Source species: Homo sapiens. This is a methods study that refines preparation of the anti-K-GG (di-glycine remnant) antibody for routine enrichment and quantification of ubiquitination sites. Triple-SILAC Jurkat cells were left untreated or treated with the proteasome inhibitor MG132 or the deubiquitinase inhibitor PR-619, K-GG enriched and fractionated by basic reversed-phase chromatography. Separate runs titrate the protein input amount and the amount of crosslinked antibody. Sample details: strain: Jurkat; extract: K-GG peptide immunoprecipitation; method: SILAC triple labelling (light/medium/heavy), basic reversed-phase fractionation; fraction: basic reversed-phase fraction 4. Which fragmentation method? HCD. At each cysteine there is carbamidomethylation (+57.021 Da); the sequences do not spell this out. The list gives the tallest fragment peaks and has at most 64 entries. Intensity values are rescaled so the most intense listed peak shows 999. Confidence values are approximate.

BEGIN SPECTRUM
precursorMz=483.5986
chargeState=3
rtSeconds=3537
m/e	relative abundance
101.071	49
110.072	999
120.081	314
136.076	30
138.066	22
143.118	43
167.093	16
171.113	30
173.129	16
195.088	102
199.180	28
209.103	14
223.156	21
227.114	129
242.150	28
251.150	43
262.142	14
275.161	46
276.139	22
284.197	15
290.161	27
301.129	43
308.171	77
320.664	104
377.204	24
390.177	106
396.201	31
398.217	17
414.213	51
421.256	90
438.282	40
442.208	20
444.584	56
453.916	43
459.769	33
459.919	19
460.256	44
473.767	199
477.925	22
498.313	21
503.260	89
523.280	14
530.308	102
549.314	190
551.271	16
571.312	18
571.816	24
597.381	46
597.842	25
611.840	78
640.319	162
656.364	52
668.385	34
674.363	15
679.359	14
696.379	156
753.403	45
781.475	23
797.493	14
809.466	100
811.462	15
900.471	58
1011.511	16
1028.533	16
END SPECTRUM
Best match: HGILQFLHIYHA
Est. probability: 99%
Formula: C70H101N19O15 | Calculated mass: 1447.7725 Da | Precursor error: +1.0 ppm | Share of listed intensity explained: 88% | Cleavages seen: 10 of 11 | Protein match: Glutamate--cysteine ligase catalytic subunit (GCLC, P48506) | Protein positions: 25-36 | Observed mass: 1447.774 Da | Order taken from the database: H11-A12
Fragment matches:
| m/z | ion |
|---|---|
| 101.071 | imm Q |
| 110.072 | imm H |
| 120.081 | imm F |
| 136.076 | imm Y |
| 143.118 | int. GI-CO |
| 167.093 | a2 |
| 171.113 | int. GI |
| 195.088 | b2 |
| 209.103 | y2-H2O |
| 223.156 | int. LH-CO |
| 227.114 | y2 |
| 242.150 | int. LQ |
| 251.150 | int. LH |
| 275.161 | b5(2+) |
| 284.197 | int. GIL |
| 290.161 | b3-H2O |
| 301.129 | int. YH |
| 308.171 | b3 |
| 320.664 | y5(2+) |
| 377.204 | y6(2+) |
| 390.177 | y3 |
| 398.217 | int. FLH |
| 414.213 | int. HIY |
| 421.256 | b4 |
| 473.767 | b8(2+) |
| 477.925 | precursor-NH3(3+) |
| 503.260 | y4 |
| 530.308 | b9(2+) |
| 549.314 | b5 |
| 551.271 | int. HIYH |
| 571.312 | y9(2+) |
| 571.816 | y9(2+) 13C |
| 611.840 | b10(2+) |
| 640.319 | y5 |
| 656.364 | y11(2+) |
| 668.385 | a6 |
| 679.359 | b6-NH3 |
| 696.379 | b6 |
| 753.403 | y6 |
| 781.475 | a7 |
| 809.466 | b7 |
| 900.471 | y7 |
| 1011.511 | y8-NH3 |
| 1028.533 | y8 |